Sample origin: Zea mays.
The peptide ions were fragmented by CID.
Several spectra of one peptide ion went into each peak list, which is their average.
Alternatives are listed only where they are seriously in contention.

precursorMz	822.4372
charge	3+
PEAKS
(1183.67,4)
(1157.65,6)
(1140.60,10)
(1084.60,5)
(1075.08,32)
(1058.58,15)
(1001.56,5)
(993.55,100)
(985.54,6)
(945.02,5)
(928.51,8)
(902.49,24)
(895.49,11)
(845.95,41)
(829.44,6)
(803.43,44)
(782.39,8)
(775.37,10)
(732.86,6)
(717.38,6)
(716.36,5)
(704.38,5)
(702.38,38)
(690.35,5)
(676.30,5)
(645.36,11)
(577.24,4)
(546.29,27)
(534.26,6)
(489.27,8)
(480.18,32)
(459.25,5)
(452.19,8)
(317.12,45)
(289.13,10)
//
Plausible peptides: {"NAMYPVVPGHEIVGVVTGVGGGVTR": "very high"}
Monoisotopic mass: 2464.2897 Da | Intensity explained: 91% | Backbone bonds with an ion: 15 of 24
Peak assignments: 289.13 a3 | 317.12 b3 | 452.19 a4 | 459.25 int. YPVV | 480.18 b4 | 489.27 y5 | 534.26 int. PGHEI | 546.29 y6 | 577.24 b5 | 645.36 y7 | 676.30 b6 | 702.38 y8 | 732.86 b14(2+) | 775.37 b7 | 782.39 b15(2+) | 803.43 y9 | 845.95 y18(2+) | 895.49 y19(2+) | 902.49 y10 | 945.02 y20(2+) | 993.55 y21(2+) | 1001.56 y11 | 1058.58 y12 | 1075.08 y22(2+) | 1140.60 y23(2+) | 1157.65 y13